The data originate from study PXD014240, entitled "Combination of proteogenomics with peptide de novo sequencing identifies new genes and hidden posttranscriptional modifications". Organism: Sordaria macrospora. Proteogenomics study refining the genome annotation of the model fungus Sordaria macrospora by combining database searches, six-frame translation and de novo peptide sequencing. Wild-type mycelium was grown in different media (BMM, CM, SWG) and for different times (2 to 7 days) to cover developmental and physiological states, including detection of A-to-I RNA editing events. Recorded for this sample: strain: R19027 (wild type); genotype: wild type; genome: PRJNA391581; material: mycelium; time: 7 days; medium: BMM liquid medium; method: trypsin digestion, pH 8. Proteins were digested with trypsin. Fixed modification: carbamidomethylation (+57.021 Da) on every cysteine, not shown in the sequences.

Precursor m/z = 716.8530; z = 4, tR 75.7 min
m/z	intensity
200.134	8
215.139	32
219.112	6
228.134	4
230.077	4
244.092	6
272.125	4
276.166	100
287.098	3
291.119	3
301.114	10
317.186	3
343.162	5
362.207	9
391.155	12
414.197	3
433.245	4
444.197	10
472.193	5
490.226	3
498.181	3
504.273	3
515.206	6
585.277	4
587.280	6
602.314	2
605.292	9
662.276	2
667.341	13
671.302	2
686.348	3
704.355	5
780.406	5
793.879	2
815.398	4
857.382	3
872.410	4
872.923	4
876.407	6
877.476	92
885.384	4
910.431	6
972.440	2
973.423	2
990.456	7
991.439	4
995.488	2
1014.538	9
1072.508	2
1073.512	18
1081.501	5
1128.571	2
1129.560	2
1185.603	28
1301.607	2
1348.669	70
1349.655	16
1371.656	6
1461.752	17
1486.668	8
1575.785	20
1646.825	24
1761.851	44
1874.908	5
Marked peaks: 276.166 -> y2, 504.273 -> y4, 667.341 -> y5, 877.476 -> y7, 1014.538 -> y8, 1128.571 -> y9, 1185.603 -> y10, 1348.669 -> y11, 1461.752 -> y12, 1575.785 -> y13, 1646.825 -> y14, 1761.851 -> y15, 1874.908 -> y16, 215.139 -> b2, 362.207 -> b3, 433.245 -> b4, 605.292 -> b6, 704.355 -> b7, 876.407 -> b9, 990.456 -> b10, 815.398 -> y14-17^2+, 872.410 -> y15-18^2+, 872.923 -> y15-17^2+, 1072.508 -> y19-17^2+, 587.280 -> b6-18, 686.348 -> b7-18, 972.440 -> b10-18, 973.423 -> b10-17, 219.112 -> int(FA), 228.134 -> int(NL), 230.077 -> int(DN), 244.092 -> int(AGD), 272.125 -> int(GDV), 287.098 -> int(GDN), 301.114 -> int(DAN), 343.162 -> int(DNL), 414.197 -> int(NLDA), 472.193 -> int(YGNH), 602.314 -> int(PIYLD)
Proposed sequence: TLFAGDVGDNLDANIYGNHPIYLDTR
Reliability: 99%
Modified residues: none
Molecular formula: C127H190N34O42
Calculated mass: 2863.3777 Da
Precursor mass error: +1.8 ppm
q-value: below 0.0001
From protein: alpha-glucosidase (SMACR_05780, A0A8S8ZEP9)
Protein positions: 423-448
Organism: Sordaria macrospora